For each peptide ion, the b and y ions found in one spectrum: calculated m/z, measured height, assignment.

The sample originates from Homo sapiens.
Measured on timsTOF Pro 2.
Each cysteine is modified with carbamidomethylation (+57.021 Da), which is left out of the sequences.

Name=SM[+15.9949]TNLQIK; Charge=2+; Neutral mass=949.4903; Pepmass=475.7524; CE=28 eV
235.075|24 = b2+
260.197|18 = y2+
336.122|31 = b3+
388.255|26 = y3+
501.340|55 = y4+
563.249|52 = b5+
615.382|40 = y5+
691.308|23 = b6+
716.430|100 = y6+

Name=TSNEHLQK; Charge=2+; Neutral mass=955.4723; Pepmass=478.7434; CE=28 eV
275.171|71 = y2+
303.130|100 = b3+
388.255|21 = y3+
525.314|84 = y4+
569.231|77 = b5+
654.357|21 = y5+
682.315|64 = b6+
768.400|50 = y6+
810.374|43 = b7+
855.432|50 = y7+

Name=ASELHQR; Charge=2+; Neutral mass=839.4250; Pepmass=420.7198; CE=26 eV
288.119|17 = b3+
303.178|45 = y2+
401.203|24 = b4+
440.236|100 = y3+
553.320|78 = y4+
682.363|45 = y5+
769.395|15 = y6+

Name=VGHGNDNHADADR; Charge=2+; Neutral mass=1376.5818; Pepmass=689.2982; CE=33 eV
294.156|61 = b3+
465.220|45 = b5+
476.210|100 = y4+
547.247|47 = y5+
580.247|43 = b6+
684.306|82 = y6+
694.290|22 = b7+
798.349|78 = y7+
831.349|90 = b8+
913.376|80 = y8+
1027.419|45 = y9+
1084.440|94 = y10+

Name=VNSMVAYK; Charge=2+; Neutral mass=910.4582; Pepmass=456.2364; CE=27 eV
214.119|13 = b2+
301.151|22 = b3+
310.176|53 = y2+
381.213|73 = y3+
432.191|19 = b4+
480.282|72 = y4+
602.297|10 = b6+
611.322|37 = y5+
698.354|100 = y6+
812.397|91 = y7+

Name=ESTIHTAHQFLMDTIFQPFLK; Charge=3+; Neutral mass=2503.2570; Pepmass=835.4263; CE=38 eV
260.197|53 = y2+
318.130|38 = b3+
390.226|48 = y6++
431.214|24 = b4+
439.212|51 = b8++
497.292|26 = y8++
503.241|68 = b9++
504.318|51 = y4+
568.273|27 = b5+
576.775|81 = b10++
620.326|46 = y10++
632.377|56 = y5+
633.317|100 = b11++
669.320|9 = b6+
698.838|34 = b12++
756.351|49 = b13++
779.445|24 = y6+
806.875|46 = b14++
863.417|36 = b15++
877.416|33 = b8+
892.529|31 = y7+
936.951|44 = b16++
969.003|34 = y16++
993.577|10 = y8+
1005.475|9 = b9+
1239.644|12 = y10+